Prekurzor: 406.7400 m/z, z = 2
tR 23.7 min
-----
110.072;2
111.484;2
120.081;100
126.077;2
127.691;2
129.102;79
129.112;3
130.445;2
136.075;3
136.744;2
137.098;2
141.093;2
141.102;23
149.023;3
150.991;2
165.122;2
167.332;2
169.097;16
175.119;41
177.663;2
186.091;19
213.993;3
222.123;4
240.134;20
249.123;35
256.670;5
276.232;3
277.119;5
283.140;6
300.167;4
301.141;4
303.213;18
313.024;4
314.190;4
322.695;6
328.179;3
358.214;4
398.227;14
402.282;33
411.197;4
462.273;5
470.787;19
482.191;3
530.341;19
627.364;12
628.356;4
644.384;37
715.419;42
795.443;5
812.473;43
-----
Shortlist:
* PANQVKR - very strong
PTMs: none
Chemical formula: C34H61N13O10
Precursor mass error: -1.2 ppm
Source protein: Cyclin-dependent kinase 14 (CDK14, O94921)
Position in protein: 86-92
Species: Homo sapiens
Observed mass: 811.465 Da
Identified fragments:
ion	m/z
Imm-R	129.11
a2	141.10
b2	169.10
y1	175.12
b3	283.14
y2	303.21
y5++	322.70
y6++	358.21
prec-NH3++	398.23
y3	402.28
b4	411.20
y4	530.34
y5	644.38
y6	715.42
prec	812.47

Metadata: Sample from Homo sapiens. Proteins were subjected to digestion with trypsin. Note that fragmentation was by HCD.